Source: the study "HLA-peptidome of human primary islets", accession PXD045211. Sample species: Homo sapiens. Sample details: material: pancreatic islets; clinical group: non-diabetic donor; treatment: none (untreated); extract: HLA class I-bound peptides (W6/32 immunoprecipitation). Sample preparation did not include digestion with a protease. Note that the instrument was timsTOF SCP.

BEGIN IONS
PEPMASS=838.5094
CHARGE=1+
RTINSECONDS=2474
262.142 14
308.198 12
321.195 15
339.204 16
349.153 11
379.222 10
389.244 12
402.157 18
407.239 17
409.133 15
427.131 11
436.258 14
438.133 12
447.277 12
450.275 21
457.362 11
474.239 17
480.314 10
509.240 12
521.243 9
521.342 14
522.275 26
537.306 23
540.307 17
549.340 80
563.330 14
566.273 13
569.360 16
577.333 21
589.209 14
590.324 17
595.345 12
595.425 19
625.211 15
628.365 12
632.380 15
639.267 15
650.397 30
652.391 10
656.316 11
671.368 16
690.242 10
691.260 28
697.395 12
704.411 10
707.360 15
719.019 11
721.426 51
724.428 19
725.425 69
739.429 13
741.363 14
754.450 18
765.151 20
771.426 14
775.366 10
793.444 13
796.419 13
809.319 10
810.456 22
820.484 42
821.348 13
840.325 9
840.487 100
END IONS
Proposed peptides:
* LPPAAVTAV 0.99
PTMs: none
Mass error: +7.3 ppm
Intensity explained: 34%
Bond coverage: 7 of 8
Protein match: Lethal(2) giant larvae protein homolog 1 (LLGL1, Q15334)
Position in protein: 596-604
Protein's organism: Homo sapiens
Observed mass: 837.502 Da
Order taken from the database: none
Fragment annotation: b6 (549.340); y8 (725.425); b8 (721.426); prec-H2O (820.484); b7 (650.397); int. PPAAVT (537.306); b5 (450.275); int. PAAV (339.204); b7-H2O (632.380); a6 (521.342); int. PPAAV (436.258); y4 (389.244); y7 (628.365); b3 (308.198)